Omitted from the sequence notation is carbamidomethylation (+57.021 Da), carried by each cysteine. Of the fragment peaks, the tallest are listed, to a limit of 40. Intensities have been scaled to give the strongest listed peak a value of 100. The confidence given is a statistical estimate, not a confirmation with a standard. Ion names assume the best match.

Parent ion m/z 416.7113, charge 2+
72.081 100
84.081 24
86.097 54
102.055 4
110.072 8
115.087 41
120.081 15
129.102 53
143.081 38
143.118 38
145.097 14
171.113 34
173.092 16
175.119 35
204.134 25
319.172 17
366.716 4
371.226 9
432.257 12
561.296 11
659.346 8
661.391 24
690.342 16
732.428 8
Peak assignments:
- y1 +R, 175.12
- y3 +SG, 319.17
- y4 +L, 432.26
- y5 +E, 561.30
- y6 +E, 690.34
- b2 +AA, 143.08
- a2, 115.09
- Imm-L/I, 86.10
- Imm-E, 102.06
Suggested sequence: AAEELSGR
Estimated probability: 99%
Modifications: none | Precursor error: -0.7 ppm | Bond coverage: 5 of 7 | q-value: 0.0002

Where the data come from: Sampled organism(s): Pseudomonas putida KT2440. Sample conditions: strain: PaW85 (KT2440 isogenic); material: whole cells; genotype: truA deletion; medium: M9 glucose + casamino acids; time: mid-log phase. The proteins were cleaved with trypsin. Measurements were performed with LTQ Orbitrap XL as the instrument.